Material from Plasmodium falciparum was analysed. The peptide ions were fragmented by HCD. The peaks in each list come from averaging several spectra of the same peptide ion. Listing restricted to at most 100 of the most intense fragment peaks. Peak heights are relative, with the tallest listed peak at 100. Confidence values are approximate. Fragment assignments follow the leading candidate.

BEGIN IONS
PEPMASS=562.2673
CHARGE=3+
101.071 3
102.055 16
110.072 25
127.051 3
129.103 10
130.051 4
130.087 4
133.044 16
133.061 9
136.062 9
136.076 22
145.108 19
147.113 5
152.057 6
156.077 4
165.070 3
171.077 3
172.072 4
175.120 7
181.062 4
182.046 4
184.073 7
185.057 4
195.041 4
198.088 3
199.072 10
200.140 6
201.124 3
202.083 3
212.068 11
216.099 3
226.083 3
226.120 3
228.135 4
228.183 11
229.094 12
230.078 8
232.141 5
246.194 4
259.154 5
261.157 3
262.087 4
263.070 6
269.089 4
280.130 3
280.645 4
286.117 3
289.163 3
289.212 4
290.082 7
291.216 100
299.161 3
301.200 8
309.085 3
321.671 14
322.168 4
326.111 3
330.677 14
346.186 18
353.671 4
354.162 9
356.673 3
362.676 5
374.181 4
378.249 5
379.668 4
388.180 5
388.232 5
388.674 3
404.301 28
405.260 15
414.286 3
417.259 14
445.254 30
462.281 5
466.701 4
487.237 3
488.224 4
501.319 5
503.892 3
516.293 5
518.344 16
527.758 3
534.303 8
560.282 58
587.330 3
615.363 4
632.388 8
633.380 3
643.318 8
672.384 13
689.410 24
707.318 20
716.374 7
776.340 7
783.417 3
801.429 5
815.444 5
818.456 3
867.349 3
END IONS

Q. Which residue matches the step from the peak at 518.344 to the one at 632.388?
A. Gap 114.044: asparagine (N), residue mass 114.043.

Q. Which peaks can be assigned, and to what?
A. 291.216 (y1); 560.282 (b4); 445.254 (b3); 404.301 (y2); 689.410 (y5); 707.318 (b5); 145.108 (intact tag); 346.186 (b2); 102.055 (imm E); 518.344 (y3); 133.044 (imm C(cam)); 417.259 (a3); 672.384 (y5-17); 229.094 (int(NN)); 632.388 (y4); 643.318 (b5-64); 290.082 (int(C[+57.0215]E)); 200.140 (int(NI-28)); 263.070 (int(DM[+15.9949])); 501.319 (y3-17); 232.141 (b1); 801.429 (y6-17); 172.072 (int(GN)); 228.135 (int(NI)); 615.363 (y4-17); 262.087 (int(C[+57.0215]E-28)); 867.349 (b6); 818.456 (y6); 633.380 (y4 M+1); 286.117 (int(GNN))

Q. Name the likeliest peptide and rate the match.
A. [+144.1021]-SNVDM[+15.9949]C[+57.0215]EGNNIK[+144.1021]
Certainty: 0.99

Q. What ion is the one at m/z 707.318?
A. For m/z 707.318, the assignment is b5: the first 5 residues (SNVDM), charge 1+.

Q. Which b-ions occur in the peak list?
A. b1, b2, b3, b4, b5 and b6.